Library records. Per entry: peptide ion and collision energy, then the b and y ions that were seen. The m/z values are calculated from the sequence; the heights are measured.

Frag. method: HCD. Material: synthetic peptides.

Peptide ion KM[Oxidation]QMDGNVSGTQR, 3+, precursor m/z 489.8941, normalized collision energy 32
920.396 → 20 b8
821.328 → 280 b7
707.285 → 70 b6
650.264 → 70 b5
647.347 → 80 y6
548.279 → 1000 y5
535.237 → 50 b4
461.247 → 500 y4
460.702 → 40 b8++
411.168 → 20 b7++
404.225 → 30 y3
404.196 → 30 b3
325.635 → 10 b5++
303.178 → 40 y2
276.138 → 30 b2
274.643 → 10 y5++
175.119 → 60 y1

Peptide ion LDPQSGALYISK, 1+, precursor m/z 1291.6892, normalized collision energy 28
1178.605 → 20 y11
1145.584 → 40 b11
1063.578 → 1000 y10
1058.552 → 180 b10
945.468 → 290 b9
838.467 → 90 y8
782.404 → 210 b8
751.435 → 70 y7
694.413 → 40 y6
669.320 → 160 b7
623.376 → 100 y5
598.283 → 10 b6
541.262 → 10 b5
510.292 → 120 y4
454.230 → 10 b4
347.229 → 20 y3
234.145 → 20 y2

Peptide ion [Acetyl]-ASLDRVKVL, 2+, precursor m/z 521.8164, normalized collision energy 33
929.578 → 260 y8
911.531 → 80 b8
842.546 → 140 y7
812.462 → 1000 b7
729.462 → 280 y6
684.367 → 290 b6
614.435 → 80 y5
585.299 → 180 b5
465.293 → 250 y8++
458.334 → 20 y4
456.269 → 900 b8++
421.777 → 50 y7++
406.735 → 40 b7++
365.235 → 20 y6++
359.265 → 50 y3
314.171 → 40 b3
307.721 → 50 y5++
231.170 → 360 y2
201.087 → 170 b2
132.102 → 110 y1

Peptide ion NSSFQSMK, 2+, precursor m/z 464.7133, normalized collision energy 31
814.376 → 390 y7
727.344 → 1000 y6
640.312 → 870 y5
493.244 → 330 y4
365.185 → 610 y3
320.660 → 50 y5++
278.153 → 190 y2
202.082 → 300 b2
147.113 → 400 y1

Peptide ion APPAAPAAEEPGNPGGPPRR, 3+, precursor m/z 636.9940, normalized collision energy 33
1004.538 → 50 y10
919.469 → 10 y19++
870.942 → 1000 y18++
822.416 → 100 y17++
786.898 → 100 y16++
751.379 → 510 y15++
736.421 → 20 y7
702.853 → 20 y14++
667.334 → 30 y13++
631.815 → 10 y12++
567.294 → 30 y11++
502.773 → 110 y10++
408.224 → 90 b5
368.714 → 20 y7++
337.187 → 80 b4
266.150 → 40 b3
175.119 → 40 y1
169.097 → 160 b2

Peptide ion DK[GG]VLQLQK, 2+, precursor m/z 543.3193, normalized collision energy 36
811.467 → 50 b6
728.466 → 1000 y6
698.383 → 100 b5
629.398 → 780 y5
570.325 → 80 b4
516.314 → 300 y4
457.241 → 220 b3
388.255 → 410 y3
358.172 → 230 b2
275.171 → 320 y2
147.113 → 360 y1

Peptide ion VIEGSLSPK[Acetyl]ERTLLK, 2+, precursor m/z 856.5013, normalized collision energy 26
1565.890 → 170 b14
1499.843 → 260 y13
1452.806 → 220 b13
1370.800 → 250 y12
1313.779 → 90 y11
1226.747 → 200 y10
1113.663 → 740 y9
1026.631 → 1000 y8
806.967 → 290 y14++
783.425 → 100 b8
759.472 → 50 y6
750.425 → 860 y13++
726.906 → 100 b13++
685.904 → 480 y12++
670.364 → 90 b12++
657.393 → 110 y11++
630.430 → 60 y5
599.340 → 90 b6
557.335 → 40 y9++
486.256 → 120 b5
373.281 → 30 y3
342.202 → 100 b3
260.197 → 170 y2
213.160 → 260 b2
147.113 → 170 y1

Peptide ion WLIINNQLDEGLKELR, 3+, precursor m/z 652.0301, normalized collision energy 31
1541.828 → 10 y13
1428.744 → 90 y12
1314.701 → 80 y11
1200.658 → 80 y10
1072.600 → 250 y9
959.516 → 330 y8
884.502 → 190 y15++
844.489 → 220 y7
827.960 → 700 y14++
771.418 → 710 y13++
714.876 → 720 y12++
657.854 → 250 y11++
600.833 → 80 y10++
545.341 → 140 y4
536.803 → 60 y9++
526.339 → 10 b4
480.261 → 40 y8++
422.748 → 80 y7++
417.246 → 200 y3
413.255 → 190 b3
358.227 → 40 y6++
300.171 → 1000 b2
288.203 → 320 y2
175.119 → 140 y1

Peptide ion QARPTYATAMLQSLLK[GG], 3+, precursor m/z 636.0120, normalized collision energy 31
1204.614 → 90 b11
1091.530 → 270 b10
1017.576 → 200 y8
960.490 → 430 b9
946.539 → 170 y7
889.453 → 210 b8
815.499 → 170 y6
788.405 → 370 b7
717.368 → 190 b6
710.356 → 200 b13++
702.414 → 150 y5
602.811 → 90 b11++
574.356 → 170 y4
554.305 → 90 b5
546.269 → 210 b10++
487.324 → 80 y3
480.749 → 280 b9++
445.230 → 180 b8++
394.706 → 60 b7++
374.240 → 570 y2
261.156 → 1000 y1

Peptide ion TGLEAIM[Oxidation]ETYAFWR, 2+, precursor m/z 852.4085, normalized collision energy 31
1432.657 → 180 y11
1303.614 → 483 y10
1232.577 → 562 y9
1119.493 → 1000 y8
972.457 → 876 y7
861.402 → 11 b8
843.415 → 708 y6
742.367 → 461 y5
732.360 → 56 b7
616.792 → 45 y9++
585.324 → 124 b6
579.304 → 382 y4
560.250 → 67 y8++
508.267 → 360 y3
472.240 → 551 b5
401.203 → 281 b4
361.198 → 337 y2
272.160 → 494 b3
175.119 → 259 y1
159.076 → 214 b2

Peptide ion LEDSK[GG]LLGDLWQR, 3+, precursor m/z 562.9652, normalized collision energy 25
1085.547 → 100 b9
1000.557 → 70 y8
970.520 → 50 b8
913.499 → 80 b7
887.473 → 260 y7
800.415 → 340 b6
787.402 → 260 y12++
774.389 → 1000 y6
722.881 → 570 y11++
717.368 → 170 y5
687.331 → 80 b5
665.367 → 70 y10++
621.851 → 60 y9++
602.341 → 170 y4
599.819 → 40 b10++
543.277 → 70 b9++
489.257 → 430 y3
485.764 → 40 b8++
457.253 → 120 b7++
445.193 → 50 b4
444.240 → 80 y7++
400.711 → 80 b6++
387.698 → 30 y6++
358.161 → 40 b3
301.674 → 40 y4++
245.132 → 20 y3++
243.134 → 330 b2
175.119 → 50 y1